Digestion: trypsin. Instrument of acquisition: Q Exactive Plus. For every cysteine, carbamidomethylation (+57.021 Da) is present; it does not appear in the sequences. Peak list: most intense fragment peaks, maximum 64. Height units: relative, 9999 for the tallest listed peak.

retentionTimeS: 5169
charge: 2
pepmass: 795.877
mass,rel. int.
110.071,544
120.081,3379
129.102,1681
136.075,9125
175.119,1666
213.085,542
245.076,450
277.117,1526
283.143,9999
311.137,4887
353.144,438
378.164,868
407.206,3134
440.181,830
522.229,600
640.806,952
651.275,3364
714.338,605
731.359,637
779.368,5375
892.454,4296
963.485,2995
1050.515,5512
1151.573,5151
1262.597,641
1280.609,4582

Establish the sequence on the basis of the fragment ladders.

The 2+ precursor at m/z 795.877 corresponds to a neutral mass of 1589.739 Da.

y series, reading in from the C-terminus, initial value water plus a proton (19.018):
y1 175.119: +156.101 = R
y3 407.206: +232.087 = perhaps M + T (order unknown)
y4 522.229: +115.023 = D
y5 651.275: +129.046 = E
y6 779.368: +128.093 = K
y7 892.454: +113.086 = L/I
y8 963.485: +71.031 = A
y9 1050.515: +87.030 = S
y10 1151.573: +101.058 = T
y11 1280.609: +129.036 = E
MH+ minus the last y ion: 310.14 = perhaps F + Y (order unknown)

In the b series, reading runs from the N-terminus and begins at a proton (1.007):
b2 311.137: +310.130 = perhaps F + Y (order unknown)
b3 440.181: +129.044 = E

Partial sequence: <gap 310.130>ETSALKED<gap 232.087>R. Any L could be I.

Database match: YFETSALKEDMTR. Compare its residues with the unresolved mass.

- YF: calculated 310.132, observed 310.130
- MT: calculated 232.088, observed 232.087
Peptide mass: 1589.740 Da (calculated).

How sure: 99%
Explained peaks:
283.143: a(2)
136.075: imm(Y)
1050.515: y(9)
779.368: y(6)
1151.573: y(10)
311.137: b(2)
1280.609: y(11)
892.454: y(7)
120.081: imm(F)
651.275: y(5)
407.206: y(3)
963.485: y(8)
175.119: y(1)
277.117: int(FE)
640.806: y(11)^2+
378.164: int(FET)
440.181: b(3)
1262.597: y(11)-H2O
714.338: y(12)^2+
522.229: y(4)
245.076: int(ED)